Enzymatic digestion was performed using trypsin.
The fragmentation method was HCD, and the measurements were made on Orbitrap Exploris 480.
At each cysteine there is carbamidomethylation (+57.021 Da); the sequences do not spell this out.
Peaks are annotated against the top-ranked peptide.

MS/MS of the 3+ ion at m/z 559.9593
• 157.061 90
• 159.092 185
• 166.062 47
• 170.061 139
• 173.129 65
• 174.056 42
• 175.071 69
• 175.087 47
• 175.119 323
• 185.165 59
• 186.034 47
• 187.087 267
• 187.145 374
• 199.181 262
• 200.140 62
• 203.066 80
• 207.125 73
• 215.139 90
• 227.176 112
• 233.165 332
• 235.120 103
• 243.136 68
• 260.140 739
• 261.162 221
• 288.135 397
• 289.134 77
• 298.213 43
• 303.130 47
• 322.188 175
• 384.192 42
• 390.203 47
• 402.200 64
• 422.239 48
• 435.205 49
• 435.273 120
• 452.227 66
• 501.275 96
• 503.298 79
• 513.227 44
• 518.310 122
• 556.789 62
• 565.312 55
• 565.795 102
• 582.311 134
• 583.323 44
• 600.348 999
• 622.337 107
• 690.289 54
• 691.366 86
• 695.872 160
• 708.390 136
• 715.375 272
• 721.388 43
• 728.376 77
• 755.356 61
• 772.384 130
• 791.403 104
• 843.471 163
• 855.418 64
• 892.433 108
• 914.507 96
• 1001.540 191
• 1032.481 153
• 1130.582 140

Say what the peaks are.
y1 +R at 175.119, y5 at 503.298, y6 +P at 600.348, y7 +D at 715.375, y8 +K at 843.471, y8++ at 422.239, y9 +A at 914.507, y10 +S at 1001.540, y10++ at 501.275, y11 +E at 1130.582, y11++ at 565.795, y12++ +L at 622.337, y13++ +F at 695.872, b2 +TW at 288.135, b3 +F at 435.205, y6-NH3 at 583.323, y11-H2O++ at 556.789, a2 at 260.140, int(AK) at 200.140, int(LE-CO) at 215.139, int(FL-CO) at 233.165, int(LE) at 243.136, int(FL) at 261.162, int(FLE) at 390.203, int(SAKD) at 402.200, Imm-W at 159.092

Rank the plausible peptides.
TWFLESAKDPSAVAR (prob. 99%)

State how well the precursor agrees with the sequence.
The deviation from the calculated m/z of 559.9580 is +2.3 ppm.

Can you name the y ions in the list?
y1, y5, y6, y7, y8, y9, y10, y11, y12 and y13.

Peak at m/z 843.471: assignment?
What appears at m/z 843.471 is y8, namely the last 8 residues (KDPSAVAR), charge 1+.

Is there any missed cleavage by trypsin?
Yes, 1; the enzyme did not cut after K8.